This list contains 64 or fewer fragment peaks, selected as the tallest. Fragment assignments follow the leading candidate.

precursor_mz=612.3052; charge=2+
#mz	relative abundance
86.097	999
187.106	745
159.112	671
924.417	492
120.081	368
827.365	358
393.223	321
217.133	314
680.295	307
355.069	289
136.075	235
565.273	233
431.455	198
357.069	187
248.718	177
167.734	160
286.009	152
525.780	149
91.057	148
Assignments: [(393.223, "y(3)"), (565.273, "y(5)"), (680.295, "y(6)"), (827.365, "y(7)"), (924.417, "y(8)"), (187.106, "b(2)"), (159.112, "a(2)"), (86.097, "imm(L/I)"), (120.081, "imm(F)")]
Best candidate: SVLPFDGDFAR
Assignment confidence: almost certain, 99%
Modified residues: none
Molecular formula: C56H82N14O17
Calculated monoisotopic mass: 1222.5982 Da
Mass error: -2.0 ppm
Explained intensity: 69%
Protein's organism: Homo sapiens
Measured neutral mass: 1222.596 Da

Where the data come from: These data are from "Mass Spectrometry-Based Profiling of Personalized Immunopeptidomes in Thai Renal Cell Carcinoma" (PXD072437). The sample derives from Homo sapiens. The sample: material: kidney tumour tissue; clinical group: renal cell carcinoma; extract: HLA class I immunopeptides (W6/32 immunoprecipitation); fraction: 6. Keep in mind that nobody digested this sample with a protease before measuring it. Note that the instrument was Q Exactive HF.